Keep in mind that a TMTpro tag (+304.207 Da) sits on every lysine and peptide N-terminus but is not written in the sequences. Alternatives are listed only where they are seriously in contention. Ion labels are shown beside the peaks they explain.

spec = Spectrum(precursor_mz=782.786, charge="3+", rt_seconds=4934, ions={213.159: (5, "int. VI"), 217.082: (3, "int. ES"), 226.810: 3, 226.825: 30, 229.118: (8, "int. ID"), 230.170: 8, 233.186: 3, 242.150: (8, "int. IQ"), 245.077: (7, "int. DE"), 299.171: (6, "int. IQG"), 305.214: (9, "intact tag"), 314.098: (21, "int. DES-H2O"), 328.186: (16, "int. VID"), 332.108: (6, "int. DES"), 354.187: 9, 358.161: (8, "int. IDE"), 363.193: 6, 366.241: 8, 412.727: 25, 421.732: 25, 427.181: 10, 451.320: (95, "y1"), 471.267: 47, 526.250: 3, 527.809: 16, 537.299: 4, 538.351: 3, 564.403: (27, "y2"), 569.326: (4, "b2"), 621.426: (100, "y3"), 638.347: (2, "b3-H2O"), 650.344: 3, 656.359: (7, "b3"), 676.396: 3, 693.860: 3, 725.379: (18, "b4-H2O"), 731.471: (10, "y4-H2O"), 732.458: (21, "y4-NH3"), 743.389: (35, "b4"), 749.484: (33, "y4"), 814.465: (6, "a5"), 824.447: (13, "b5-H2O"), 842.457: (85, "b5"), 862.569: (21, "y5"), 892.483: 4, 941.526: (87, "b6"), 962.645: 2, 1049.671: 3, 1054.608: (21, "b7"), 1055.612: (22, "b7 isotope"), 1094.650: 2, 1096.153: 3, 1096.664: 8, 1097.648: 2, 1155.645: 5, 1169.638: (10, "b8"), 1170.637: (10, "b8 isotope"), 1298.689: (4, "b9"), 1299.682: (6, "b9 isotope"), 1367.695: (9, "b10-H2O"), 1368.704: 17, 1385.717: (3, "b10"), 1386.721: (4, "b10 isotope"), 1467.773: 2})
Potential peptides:
#1 YTSSVVIDESVIQGIK	almost certain
Molecular formula: C93[13C]14H178N20[15N]4O33; Share of listed intensity explained: 74%; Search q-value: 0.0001; Neutral mass: 2345.336 Da; Stretches of unproven order: Y1-T2

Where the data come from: The peptides result from digestion with trypsin. Analysis was carried out on Orbitrap Fusion Lumos.